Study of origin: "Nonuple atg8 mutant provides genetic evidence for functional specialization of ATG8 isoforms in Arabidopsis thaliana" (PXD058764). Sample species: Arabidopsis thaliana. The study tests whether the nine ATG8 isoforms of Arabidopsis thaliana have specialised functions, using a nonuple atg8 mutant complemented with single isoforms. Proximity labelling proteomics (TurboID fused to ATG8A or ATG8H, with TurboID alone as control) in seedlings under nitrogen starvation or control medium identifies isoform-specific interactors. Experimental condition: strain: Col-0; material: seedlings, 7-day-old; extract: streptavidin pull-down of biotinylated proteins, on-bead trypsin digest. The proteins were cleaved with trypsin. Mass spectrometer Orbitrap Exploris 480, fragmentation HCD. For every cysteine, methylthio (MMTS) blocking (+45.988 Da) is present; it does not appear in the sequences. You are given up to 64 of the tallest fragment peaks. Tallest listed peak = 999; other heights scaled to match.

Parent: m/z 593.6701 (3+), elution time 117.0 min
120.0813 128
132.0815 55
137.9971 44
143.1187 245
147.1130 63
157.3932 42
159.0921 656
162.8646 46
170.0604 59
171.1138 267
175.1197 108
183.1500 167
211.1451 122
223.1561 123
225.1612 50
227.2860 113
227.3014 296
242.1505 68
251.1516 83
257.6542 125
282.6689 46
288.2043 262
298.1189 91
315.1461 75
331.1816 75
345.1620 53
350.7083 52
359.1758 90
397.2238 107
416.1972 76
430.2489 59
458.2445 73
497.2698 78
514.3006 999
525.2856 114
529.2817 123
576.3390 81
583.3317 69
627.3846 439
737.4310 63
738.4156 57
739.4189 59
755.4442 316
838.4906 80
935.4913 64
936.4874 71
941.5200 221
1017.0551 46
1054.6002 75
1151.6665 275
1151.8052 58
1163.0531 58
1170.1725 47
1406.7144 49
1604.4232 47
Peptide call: VAVGMGIPLWQIPEIR
ID confidence: low
Could also be: VAVGMGIPLWQIPELR, low
Measured neutral mass: 1777.988 Da
Identified fragments (best match):
a2 143.1187
Imm-W 159.0921
b2 171.1138
y1 175.1197
internal IP-CO 183.1500
internal IP 211.1451
internal QI 242.1505
y4++ 257.6542
y2 288.2043
internal WQ 315.1461
internal VGMG 345.1620
internal AVGM 359.1758
internal PLW 397.2238
a5 430.2489
b5 458.2445
y4-NH3 497.2698
y4 514.3006
internal PLWQ 525.2856
y9++ 576.3390
y5 627.3846
y6-H2O 737.4310
y6-NH3 738.4156
y6 755.4442
b9 838.4906
y7 941.5200
y8 1054.6002
y9 1151.6665